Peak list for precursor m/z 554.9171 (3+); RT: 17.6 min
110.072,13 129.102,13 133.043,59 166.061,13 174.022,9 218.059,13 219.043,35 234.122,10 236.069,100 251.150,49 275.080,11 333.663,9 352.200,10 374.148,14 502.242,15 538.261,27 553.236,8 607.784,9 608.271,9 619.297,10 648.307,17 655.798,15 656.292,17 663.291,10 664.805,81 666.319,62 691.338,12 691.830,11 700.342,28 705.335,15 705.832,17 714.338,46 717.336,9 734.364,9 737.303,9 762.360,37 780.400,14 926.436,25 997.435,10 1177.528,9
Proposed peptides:
* IHTGEQPYKC(cam)NVC(cam)G [secure, 99%]
Molecular formula: C69H107N21O23S2
Precursor error: +0.3 ppm
Bonds covered: 8 of 13
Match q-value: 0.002
Neutral mass: 1661.729 Da
Assigned peaks:
y2: 236.069
b11²⁺: 664.805
b6: 666.319
imm C(cam): 133.043
b2: 251.150
b12²⁺: 714.338
PYKC(cam)NV internal: 762.360
b5: 538.261
b8: 926.436
b6-H2O: 648.307
b11-H2O²⁺ isotope: 656.292
b12-NH3²⁺: 705.832
b12-H2O²⁺: 705.335
KC(cam)NV internal: 502.242
b11-H2O²⁺: 655.798
C(cam)NV internal: 374.148
y2-H2O: 218.059
imm H: 110.072
C(cam)N internal: 275.080
PYKC(cam)N internal: 663.291
b3: 352.200
b10²⁺: 607.784
b6²⁺: 333.663
y6: 737.303

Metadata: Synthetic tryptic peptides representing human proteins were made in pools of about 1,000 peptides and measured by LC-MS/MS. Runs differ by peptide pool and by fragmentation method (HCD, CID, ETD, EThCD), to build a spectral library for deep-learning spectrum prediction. Sample details: run type: standard; material: synthetic tryptic peptide pool. Instrument and fragmentation method: Orbitrap Fusion ETD, HCD. Source: synthetic peptides.